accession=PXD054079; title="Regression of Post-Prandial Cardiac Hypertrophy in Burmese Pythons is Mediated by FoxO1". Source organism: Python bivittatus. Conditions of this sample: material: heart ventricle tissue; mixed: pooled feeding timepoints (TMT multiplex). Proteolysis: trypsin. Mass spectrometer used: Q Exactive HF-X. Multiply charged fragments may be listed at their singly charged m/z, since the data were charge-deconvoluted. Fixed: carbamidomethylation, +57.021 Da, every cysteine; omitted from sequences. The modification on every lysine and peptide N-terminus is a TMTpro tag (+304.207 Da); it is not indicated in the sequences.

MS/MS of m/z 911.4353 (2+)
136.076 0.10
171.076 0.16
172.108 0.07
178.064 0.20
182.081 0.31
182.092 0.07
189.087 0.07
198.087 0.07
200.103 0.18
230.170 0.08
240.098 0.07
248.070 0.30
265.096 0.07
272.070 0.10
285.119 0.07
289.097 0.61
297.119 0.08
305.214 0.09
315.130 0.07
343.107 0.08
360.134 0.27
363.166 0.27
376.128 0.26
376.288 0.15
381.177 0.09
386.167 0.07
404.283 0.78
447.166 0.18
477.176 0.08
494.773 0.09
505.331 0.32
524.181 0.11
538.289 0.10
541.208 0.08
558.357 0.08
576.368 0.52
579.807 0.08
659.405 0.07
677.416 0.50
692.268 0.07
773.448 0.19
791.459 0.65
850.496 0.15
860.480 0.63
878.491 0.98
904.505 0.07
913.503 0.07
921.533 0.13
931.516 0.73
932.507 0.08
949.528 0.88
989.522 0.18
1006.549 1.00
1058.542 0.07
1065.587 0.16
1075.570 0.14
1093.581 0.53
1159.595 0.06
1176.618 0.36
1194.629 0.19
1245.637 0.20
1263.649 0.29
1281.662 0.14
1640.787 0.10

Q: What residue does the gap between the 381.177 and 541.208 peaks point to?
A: The spacing comes out at 160.031. That corresponds to cysteine (C) with carbamidomethylation, residue mass 160.031.

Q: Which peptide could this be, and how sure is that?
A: VTATNSAGSTSCQAY
Confidence: confident

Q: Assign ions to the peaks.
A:
imm(Y): 136.08
internal ST-H2O: 171.08
internal QA-CO: 172.11
y1: 182.08
internal ST: 189.09
internal QA: 200.10
internal SC: 248.07
internal CQ: 289.10
whole tag: 305.21
internal CQA: 360.13
y3-H2O: 363.17
internal SCQ: 376.13
a1: 376.29
y3: 381.18
b1: 404.28
internal SCQA: 447.17
internal TSCQ: 477.18
b2: 505.33
y4-NH3: 524.18
y4: 541.21
b3-H2O: 558.36
b3: 576.37
b4-H2O: 659.41
b4: 677.42
b5-H2O: 773.45
b5: 791.46
a6: 850.50
b6-H2O: 860.48
b6: 878.49
a7: 921.53
b7-H2O: 931.52
b7-NH3: 932.51
b7: 949.53
b8-NH3: 989.52
b8: 1006.55
a9: 1065.59
b9-H2O: 1075.57
b9: 1093.58
b10-H2O: 1176.62
b10: 1194.63
b11-H2O: 1263.65
b11: 1281.66
b14: 1640.79

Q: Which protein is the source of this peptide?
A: Titin (TTN, A0A9F5I8Y1), residues 31162 to 31176.

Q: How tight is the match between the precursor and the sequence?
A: That is an error of +1.4 ppm, since the calculated m/z is 911.4340.

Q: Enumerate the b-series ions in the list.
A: b1, b2, b3, b4, b5, b6, b7, b8, b9, b10, b11 and b14.